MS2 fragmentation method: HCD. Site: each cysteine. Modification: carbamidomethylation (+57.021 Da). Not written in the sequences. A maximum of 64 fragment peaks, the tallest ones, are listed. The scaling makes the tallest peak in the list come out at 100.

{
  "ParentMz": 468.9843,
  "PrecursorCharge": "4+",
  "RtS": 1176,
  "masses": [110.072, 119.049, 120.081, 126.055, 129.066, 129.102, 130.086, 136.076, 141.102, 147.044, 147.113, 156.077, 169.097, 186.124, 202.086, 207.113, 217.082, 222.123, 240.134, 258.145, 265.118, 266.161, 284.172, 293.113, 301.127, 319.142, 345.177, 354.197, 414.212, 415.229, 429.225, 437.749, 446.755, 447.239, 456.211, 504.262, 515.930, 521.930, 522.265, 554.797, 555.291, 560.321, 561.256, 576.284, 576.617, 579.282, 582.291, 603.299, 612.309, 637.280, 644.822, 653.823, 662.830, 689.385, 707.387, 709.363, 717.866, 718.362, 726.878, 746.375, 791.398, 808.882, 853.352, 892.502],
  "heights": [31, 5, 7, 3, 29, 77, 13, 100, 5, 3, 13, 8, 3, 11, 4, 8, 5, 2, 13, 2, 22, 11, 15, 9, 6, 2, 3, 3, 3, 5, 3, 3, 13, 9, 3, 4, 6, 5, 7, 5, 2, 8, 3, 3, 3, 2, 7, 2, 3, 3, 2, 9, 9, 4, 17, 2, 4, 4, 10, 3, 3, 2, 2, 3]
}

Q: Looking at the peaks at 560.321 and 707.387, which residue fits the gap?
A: Subtraction gives 147.066, which matches the residue mass of phenylalanine (F) (147.068).

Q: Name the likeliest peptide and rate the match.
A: GAYEKTDTDGKFLYHK
Chance of being right: 99%

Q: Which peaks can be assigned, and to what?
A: 136.076 [imm(Y)]; 129.102 [y1-H2O+]; 110.072 [imm(H)]; 129.066 [b2+]; 265.118 [int YE-CO]; 707.387 [y5+]; 284.172 [y2+]; 446.755 [y7++]; 147.113 [y1+]; 130.086 [y1-NH3+]; 240.134 [int EK-H2O]; 186.124 [int GK]; 266.161 [y2-H2O+]; 726.878 [y12++]; 447.239 [y3+]; 662.830 [y11++]; 293.113 [int YE]; 653.823 [y11-H2O++]; 560.321 [y4+]; 120.081 [imm(F)]; 582.291 [y14+++]; 301.127 [int YH]; 217.082 [int TD]; 554.797 [y9++]; 718.362 [y12-NH3++]; 717.866 [y12-H2O++]; 504.262 [y8++]; 354.197 [y5++]; 612.309 [y10++]; 791.398 [y13++]; 892.502 [y7+]; 429.225 [y3-H2O+]; 345.177 [int KTD]; 414.212 [int LYH]; 603.299 [y10-H2O++]; 258.145 [int EK]

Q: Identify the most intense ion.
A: That peak, m/z 136.076, is imm(Y): the immonium ion of tyrosine.